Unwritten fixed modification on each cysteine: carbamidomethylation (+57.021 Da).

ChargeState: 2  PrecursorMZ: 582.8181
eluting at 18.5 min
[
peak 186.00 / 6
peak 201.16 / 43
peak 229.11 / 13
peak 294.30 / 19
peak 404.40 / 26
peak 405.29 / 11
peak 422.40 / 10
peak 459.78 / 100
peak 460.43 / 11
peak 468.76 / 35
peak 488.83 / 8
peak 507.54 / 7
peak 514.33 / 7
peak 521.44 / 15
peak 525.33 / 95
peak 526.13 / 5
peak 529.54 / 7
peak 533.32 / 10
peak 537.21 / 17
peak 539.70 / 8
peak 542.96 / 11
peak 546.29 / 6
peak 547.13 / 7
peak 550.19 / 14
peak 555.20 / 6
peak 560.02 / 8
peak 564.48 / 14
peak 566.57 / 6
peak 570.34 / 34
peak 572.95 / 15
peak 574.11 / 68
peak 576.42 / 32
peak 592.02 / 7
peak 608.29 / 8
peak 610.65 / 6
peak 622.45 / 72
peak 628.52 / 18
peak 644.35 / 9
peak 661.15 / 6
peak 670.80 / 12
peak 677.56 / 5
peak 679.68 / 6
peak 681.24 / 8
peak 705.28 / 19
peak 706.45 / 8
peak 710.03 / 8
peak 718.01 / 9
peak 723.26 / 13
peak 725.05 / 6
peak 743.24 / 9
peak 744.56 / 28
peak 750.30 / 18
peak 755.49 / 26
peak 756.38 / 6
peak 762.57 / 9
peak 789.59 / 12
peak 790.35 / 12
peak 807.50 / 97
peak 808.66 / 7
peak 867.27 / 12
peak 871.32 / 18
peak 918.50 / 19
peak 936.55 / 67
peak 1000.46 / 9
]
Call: DIEGKTVQFK (99%)
Mods: none | Mass error: +2.6 ppm | Intensity explained: 52% | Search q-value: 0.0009 | Source protein: Prophage P2a protein 7 extracellular protein with lipoprotein anchor (lp_2450, F9UQY9) | Organism: Lactiplantibacillus plantarum | Measured neutral mass: 1163.622 Da | Residues the ladder does not order: D1-I2, F9-K10
Fragment matches: y2 = 294.30, y3 = 422.40, y4 = 521.44, y5 = 622.45, y6 = 750.30, y7 = 807.50, y8 = 936.55, y8(2+) = 468.76, b2 = 229.11, b6 = 644.35, b7 = 743.24, b8 = 871.32, y8-H2O = 918.50, b9-H2O = 1000.46, a2 = 201.16, y7(2+) or y3-H2O = 404.40, y9(2+) or b5-H2O = 525.33, parent-H2O(2+) = 574.11, y7+i = 808.66

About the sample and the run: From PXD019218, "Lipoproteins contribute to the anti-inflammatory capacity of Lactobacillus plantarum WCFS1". The analysed material came from Lactiplantibacillus plantarum WCFS1. The sample: strain: WCFS1; material: culture supernatant proteins; medium: chemically defined medium; extract: TCA precipitation, SDS-PAGE gel slices; genotype: lgt deletion mutant; fraction: gel slice 5. Digestion protease: trypsin. Run on LTQ Orbitrap, fragmented with CID. Fragment tolerance: 0.5 m/z.